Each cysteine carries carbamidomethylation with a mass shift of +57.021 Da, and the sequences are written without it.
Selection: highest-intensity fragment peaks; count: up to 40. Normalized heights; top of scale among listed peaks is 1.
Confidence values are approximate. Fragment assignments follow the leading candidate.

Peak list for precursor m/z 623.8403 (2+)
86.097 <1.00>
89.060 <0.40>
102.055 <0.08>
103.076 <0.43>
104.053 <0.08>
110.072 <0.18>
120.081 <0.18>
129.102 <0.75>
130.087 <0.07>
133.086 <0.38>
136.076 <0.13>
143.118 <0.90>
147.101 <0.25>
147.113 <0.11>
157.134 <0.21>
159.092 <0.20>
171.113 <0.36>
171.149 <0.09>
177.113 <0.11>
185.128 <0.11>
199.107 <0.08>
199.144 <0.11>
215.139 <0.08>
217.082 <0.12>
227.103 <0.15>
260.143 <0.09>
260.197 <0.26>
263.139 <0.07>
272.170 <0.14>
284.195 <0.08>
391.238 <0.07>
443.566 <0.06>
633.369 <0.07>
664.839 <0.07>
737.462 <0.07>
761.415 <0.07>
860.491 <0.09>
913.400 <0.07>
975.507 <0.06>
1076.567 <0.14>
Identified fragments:
- y2, 260.197
- y3, 391.238
- y5, 633.369
- y7, 860.491
- y9, 1076.567
- b2, 171.113
- a2, 143.118
- imm L/I, 86.097
- imm E, 102.055
- imm M, 104.053
Hits:
1. GITDVQELMKL, probability 99%
Formula: C54H95N13O18S | Monoisotopic mass: 1245.6639 Da | Share of listed intensity explained: 38% | Bonds covered: 5 of 10 | Organism: Nematostella vectensis | Order not fixed by the main ion series: G1-I2, T3-D4, V5-Q6, E7-L8, K10-L11

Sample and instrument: The sample derives from Nematostella vectensis. The proteins were cleaved with trypsin. The spectra come from Q Exactive, and fragmentation was by HCD.